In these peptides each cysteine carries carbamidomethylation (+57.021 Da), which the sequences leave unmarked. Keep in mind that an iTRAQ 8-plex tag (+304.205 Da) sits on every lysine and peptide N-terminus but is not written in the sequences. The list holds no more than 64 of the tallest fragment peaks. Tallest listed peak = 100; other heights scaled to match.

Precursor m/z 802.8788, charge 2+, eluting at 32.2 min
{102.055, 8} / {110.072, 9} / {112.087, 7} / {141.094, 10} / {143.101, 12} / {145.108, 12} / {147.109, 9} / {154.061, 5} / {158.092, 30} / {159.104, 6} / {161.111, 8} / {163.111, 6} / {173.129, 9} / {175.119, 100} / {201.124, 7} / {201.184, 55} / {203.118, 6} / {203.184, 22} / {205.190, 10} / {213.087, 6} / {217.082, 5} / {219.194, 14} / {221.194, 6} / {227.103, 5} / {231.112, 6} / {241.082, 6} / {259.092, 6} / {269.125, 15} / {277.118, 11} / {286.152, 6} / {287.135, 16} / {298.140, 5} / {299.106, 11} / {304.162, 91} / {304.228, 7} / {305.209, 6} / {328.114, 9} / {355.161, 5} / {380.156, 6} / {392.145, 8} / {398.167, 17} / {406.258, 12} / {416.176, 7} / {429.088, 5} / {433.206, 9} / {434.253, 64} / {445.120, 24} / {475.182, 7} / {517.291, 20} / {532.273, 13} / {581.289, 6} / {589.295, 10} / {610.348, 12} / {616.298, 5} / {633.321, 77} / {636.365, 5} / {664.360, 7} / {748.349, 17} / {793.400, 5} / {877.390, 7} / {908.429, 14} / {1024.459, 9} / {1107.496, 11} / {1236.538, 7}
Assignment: EM[Oxidation]FEDTVEER (probable, 90%)
Modifications: oxidation on M2 | Formula: C60[13C]7H105N16[15N]O26S | Precursor mass error: +5.5 ppm | Matched intensity: 63% | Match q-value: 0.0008 | Observed mass: 1603.743 Da
Interpreted peaks:
{102.055, 8} <imm. E> / {110.072, 9} <n/a> / {112.087, 7} <imm. R-NH3> / {141.094, 10} <n/a> / {143.101, 12} <n/a> / {145.108, 12} <n/a> / {147.109, 9} <n/a> / {154.061, 5} <n/a> / {158.092, 30} <y1-NH3> / {159.104, 6} <n/a> / {161.111, 8} <n/a> / {163.111, 6} <n/a> / {173.129, 9} <int TV-CO> / {175.119, 100} <y1> / {201.124, 7} <int TV> / {201.184, 55} <n/a> / {203.118, 6} <n/a> / {203.184, 22} <n/a> / {205.190, 10} <n/a> / {213.087, 6} <n/a> / {217.082, 5} <int DT> / {219.194, 14} <n/a> / {221.194, 6} <n/a> / {227.103, 5} <n/a> / {231.112, 6} <n/a> / {241.082, 6} <int EE-H2O> / {259.092, 6} <int EE> / {269.125, 15} <n/a> / {277.118, 11} <int FE> / {286.152, 6} <y2-H2O> / {287.135, 16} <y2-NH3> / {298.140, 5} <n/a> / {299.106, 11} <n/a> / {304.162, 91} <y2> / {304.228, 7} <n/a> / {305.209, 6} <cleaved tag> / {328.114, 9} <n/a> / {355.161, 5} <n/a> / {380.156, 6} <n/a> / {392.145, 8} <int FED> / {398.167, 17} <n/a> / {406.258, 12} <a1> / {416.176, 7} <y3-NH3> / {429.088, 5} <n/a> / {433.206, 9} <y3> / {434.253, 64} <b1> / {445.120, 24} <n/a> / {475.182, 7} <n/a> / {517.291, 20} <b2-CH4SO> / {532.273, 13} <y4> / {581.289, 6} <b2> / {589.295, 10} <n/a> / {610.348, 12} <n/a> / {616.298, 5} <y5-NH3> / {633.321, 77} <y5> / {636.365, 5} <n/a> / {664.360, 7} <b3-CH4SO> / {748.349, 17} <y6> / {793.400, 5} <b4-CH4SO> / {877.390, 7} <y7> / {908.429, 14} <b5-CH4SO> / {1024.459, 9} <y8> / {1107.496, 11} <y9-CH4SO> / {1236.538, 7} <n/a>

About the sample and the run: Origin (species): Rattus rattus. Conditions of this sample: material: INS-1E insulinoma cells; strain: INS-1E. enzyme=trypsin. MS instrument: LTQ Orbitrap Velos | fragmentation: HCD.